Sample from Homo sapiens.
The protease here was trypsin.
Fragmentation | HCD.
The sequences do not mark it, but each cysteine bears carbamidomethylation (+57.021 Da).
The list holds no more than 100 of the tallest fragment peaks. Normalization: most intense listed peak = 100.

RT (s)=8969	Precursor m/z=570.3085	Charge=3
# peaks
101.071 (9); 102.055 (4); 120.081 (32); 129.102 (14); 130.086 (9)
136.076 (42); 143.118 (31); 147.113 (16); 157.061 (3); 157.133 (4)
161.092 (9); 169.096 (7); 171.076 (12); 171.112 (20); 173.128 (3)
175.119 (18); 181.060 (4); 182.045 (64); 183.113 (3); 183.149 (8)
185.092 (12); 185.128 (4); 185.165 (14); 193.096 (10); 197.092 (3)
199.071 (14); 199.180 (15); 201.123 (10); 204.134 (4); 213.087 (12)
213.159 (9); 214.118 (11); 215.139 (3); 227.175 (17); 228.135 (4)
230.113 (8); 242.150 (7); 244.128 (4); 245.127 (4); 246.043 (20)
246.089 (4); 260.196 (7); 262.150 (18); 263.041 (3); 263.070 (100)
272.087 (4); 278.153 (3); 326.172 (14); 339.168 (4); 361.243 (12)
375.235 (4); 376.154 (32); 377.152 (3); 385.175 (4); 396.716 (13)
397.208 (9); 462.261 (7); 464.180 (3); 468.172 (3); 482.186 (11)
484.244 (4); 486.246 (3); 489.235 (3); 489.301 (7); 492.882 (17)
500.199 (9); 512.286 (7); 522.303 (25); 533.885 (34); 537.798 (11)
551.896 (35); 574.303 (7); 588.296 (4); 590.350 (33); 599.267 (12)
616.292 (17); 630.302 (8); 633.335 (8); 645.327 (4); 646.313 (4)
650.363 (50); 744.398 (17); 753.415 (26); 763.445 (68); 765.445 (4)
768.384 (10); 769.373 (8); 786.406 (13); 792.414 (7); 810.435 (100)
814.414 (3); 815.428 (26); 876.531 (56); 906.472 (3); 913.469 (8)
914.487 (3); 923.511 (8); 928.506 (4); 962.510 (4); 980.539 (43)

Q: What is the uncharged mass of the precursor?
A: 1707.904 Da, found by subtracting 1.00728 from the m/z and multiplying the difference by 3.

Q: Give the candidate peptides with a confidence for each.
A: VNN(+0.98)SSLIGLGYTQTLK (0.95)

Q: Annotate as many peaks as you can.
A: 810.435 y7, 980.539 y9, 136.076 immonium Y, 590.350 y5, 753.415 y6, 616.292 b6, 147.113 y1, 129.102 y1-18, 786.406 b8, 396.716 y7-18^2, 361.243 y3, 599.267 b6-17, 214.118 b2, 768.384 b8-18, 397.208 y7-17^2, 101.071 immonium Q, 130.086 y1-17, 769.373 b8-17, 923.511 y8, 792.414 y7-18, 260.196 y2, 489.301 y4, 462.261 y8^2, 588.296 a6, 228.135 internal-GLG, 197.092 b2-17

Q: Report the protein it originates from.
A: Non-selective voltage-gated ion channel VDAC1 (VDAC1, P21796), residues 237 to 252.